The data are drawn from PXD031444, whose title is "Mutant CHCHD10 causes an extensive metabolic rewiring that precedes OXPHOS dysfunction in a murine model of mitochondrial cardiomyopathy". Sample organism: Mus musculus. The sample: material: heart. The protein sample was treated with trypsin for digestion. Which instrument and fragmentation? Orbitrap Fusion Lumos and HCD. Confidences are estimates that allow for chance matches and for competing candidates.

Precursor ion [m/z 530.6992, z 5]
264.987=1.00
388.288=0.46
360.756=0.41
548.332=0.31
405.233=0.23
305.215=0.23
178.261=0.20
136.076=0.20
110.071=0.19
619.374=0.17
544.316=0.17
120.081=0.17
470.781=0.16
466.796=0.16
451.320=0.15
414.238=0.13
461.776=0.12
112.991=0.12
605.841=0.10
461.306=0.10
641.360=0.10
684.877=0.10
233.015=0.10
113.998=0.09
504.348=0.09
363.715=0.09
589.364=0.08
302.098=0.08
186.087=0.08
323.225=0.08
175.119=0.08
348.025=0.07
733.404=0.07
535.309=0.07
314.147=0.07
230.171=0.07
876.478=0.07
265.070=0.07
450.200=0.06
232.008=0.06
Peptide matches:
1. EQHK(+304.21)LFPPSADYPDLRK(+304.21), 0.99
Elemental formula: C109[13C]14H191N27[15N]4O33 | Monoisotopic mass: 2648.4572 Da | Matched intensity: 47% | Bonds covered: 10 of 16 | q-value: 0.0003 | Protein match: Creatine kinase S-type, mitochondrial (Ckmt2, Q6P8J7) | Location: 43-59 | Taxon: Mus musculus | Order taken from the database: E1-K4, P8-S9, P13-D14, L15-R16
Fragment assignments: 110.07 immonium H; 120.08 immonium F; 136.08 immonium Y; 305.22 tag ion; 360.76 y3++; 405.23 b4-H2O++; 414.24 b4++; 451.32 y1+; 461.78 b5-H2O++; 466.80 y5++; 470.78 b5++; 535.31 b6-H2O++; 544.32 b6++; 548.33 y6++; 605.84 y7++; 684.88 b9++; 733.40 y10++